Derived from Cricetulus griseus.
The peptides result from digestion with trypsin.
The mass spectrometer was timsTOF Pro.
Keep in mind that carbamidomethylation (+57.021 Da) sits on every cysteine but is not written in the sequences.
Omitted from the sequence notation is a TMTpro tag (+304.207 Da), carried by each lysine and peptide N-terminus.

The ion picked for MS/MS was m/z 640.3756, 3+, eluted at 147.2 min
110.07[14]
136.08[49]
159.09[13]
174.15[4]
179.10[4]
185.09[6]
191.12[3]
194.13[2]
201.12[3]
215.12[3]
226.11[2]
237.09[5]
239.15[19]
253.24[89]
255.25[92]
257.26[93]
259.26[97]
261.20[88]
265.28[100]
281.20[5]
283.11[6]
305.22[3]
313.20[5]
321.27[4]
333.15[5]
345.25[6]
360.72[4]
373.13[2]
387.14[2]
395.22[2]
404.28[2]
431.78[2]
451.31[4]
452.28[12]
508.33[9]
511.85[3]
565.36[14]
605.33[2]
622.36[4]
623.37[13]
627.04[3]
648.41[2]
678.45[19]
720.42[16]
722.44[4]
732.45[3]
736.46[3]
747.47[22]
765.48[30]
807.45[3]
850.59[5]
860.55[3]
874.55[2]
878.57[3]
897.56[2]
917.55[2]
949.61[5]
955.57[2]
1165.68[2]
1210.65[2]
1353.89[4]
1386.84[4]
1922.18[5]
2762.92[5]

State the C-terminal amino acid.
Lysine [K].

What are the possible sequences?
FILSIAYSPDGK (near certain, 99%)

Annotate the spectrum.
- 136.08: imm(Y)
- 360.72: y4²⁺
- 395.22: y5-H2O²⁺
- 452.28: b1
- 508.33: y2
- 565.36: b2
- 623.37: y3
- 678.45: b3
- 720.42: y4
- 747.47: b4-H2O
- 765.48: b4
- 807.45: y5
- 860.55: b5-H2O
- 878.57: b5
- 949.61: b6

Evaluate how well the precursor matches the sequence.
The error is -0.6 ppm, given a calculated m/z of 640.3760.

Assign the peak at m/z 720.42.
m/z 720.42: y4, the last 4 residues (PDGK), charge 1+.

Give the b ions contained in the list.
b1, b2, b3, b4, b5 and b6.

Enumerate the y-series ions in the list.
y2, y3, y4 and y5.